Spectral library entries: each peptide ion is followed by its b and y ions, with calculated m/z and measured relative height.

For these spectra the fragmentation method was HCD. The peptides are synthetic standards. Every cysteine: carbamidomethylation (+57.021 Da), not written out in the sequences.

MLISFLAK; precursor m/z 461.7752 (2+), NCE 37
147.113; 400 (y1),
218.150; 999 (y2),
245.132; 533 (b2),
331.234; 633 (y3),
358.216; 22 (b3),
478.302; 355 (y4),
565.334; 888 (y5),
678.419; 877 (y6),
791.503; 266 (y7)

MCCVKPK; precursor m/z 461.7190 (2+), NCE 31
147.113; 969 (y1),
244.166; 979 (y2),
292.078; 430 (b2),
372.261; 230 (y3),
396.199; 719 (y6^2),
452.109; 150 (b3),
471.329; 160 (y4),
631.360; 999 (y5),
791.390; 929 (y6)

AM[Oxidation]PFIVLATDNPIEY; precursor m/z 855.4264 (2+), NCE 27
182.081; 999 (y1),
219.080; 384 (b2),
311.124; 384 (y2),
463.201; 307 (b4),
521.261; 768 (y4),
576.285; 615 (b5),
635.304; 154 (y5),
675.353; 922 (b6),
788.438; 615 (b7),
851.378; 307 (y7),
859.475; 768 (b8),
922.415; 307 (y8),
960.522; 154 (b9),
1035.499; 307 (y9),
1075.549; 154 (b10),
1134.568; 77 (y10),
1189.592; 692 (b11),
1399.729; 154 (b13)

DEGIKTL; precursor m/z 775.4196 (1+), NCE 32
233.150; 50 (y2),
245.077; 210 (b2),
302.098; 999 (b3),
361.245; 500 (y3),
415.182; 240 (b4),
531.350; 80 (y5),
644.325; 380 (b6),
660.393; 60 (y6)

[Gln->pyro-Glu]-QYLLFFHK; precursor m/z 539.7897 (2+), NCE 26
147.113; 150 (y1),
284.172; 320 (y2),
346.200; 80 (y5^2),
388.187; 440 (b3),
402.742; 170 (y6^2),
431.240; 410 (y3),
501.271; 210 (b4),
578.309; 999 (y4),
648.339; 70 (b5),
691.393; 340 (y5),
804.477; 40 (y6),
932.466; 40 (b7)

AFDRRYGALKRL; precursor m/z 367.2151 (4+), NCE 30
132.102; 34 (y1),
208.653; 45 (y3^2),
219.113; 91 (b2),
265.195; 68 (y4^2),
288.203; 500 (y2),
289.480; 23 (b7^3),
300.713; 11 (y5^2),
323.675; 57 (b5^2),
326.207; 23 (y8^3),
329.224; 23 (y6^2),
334.140; 68 (b3),
378.240; 738 (y9^3),
410.756; 23 (y7^2),
416.298; 999 (y3),
416.583; 238 (y10^3),
433.717; 613 (b7^2),
445.586; 68 (b11^3),
465.605; 931 (y11^3),
469.236; 976 (b8^2),
525.778; 102 (b9^2),
529.382; 159 (y4),
589.825; 34 (b10^2),
600.419; 23 (y5),
657.441; 34 (y6)

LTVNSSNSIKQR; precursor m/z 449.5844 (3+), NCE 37
175.119; 849 (y1),
215.139; 480 (b2),
216.140; 40 (y3^2),
303.178; 629 (y2),
316.198; 90 (y5^2),
373.219; 200 (y6^2),
416.735; 300 (y7^2),
431.272; 859 (y3),
460.251; 480 (y8^2),
517.273; 549 (y9^2),
544.357; 430 (y4),
566.807; 140 (y10^2),
617.331; 40 (y11^2),
631.389; 959 (y5),
745.432; 919 (y6),
832.464; 839 (y7),
919.496; 989 (y8),
1033.538; 999 (y9)

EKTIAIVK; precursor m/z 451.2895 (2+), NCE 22
147.113; 190 (y1),
246.181; 170 (y2),
258.145; 70 (b2),
359.193; 40 (b3),
359.265; 60 (y3),
386.768; 260 (y7^2),
430.302; 250 (y4),
543.386; 170 (y5),
644.434; 999 (y6),
656.398; 50 (b6),
755.466; 60 (b7)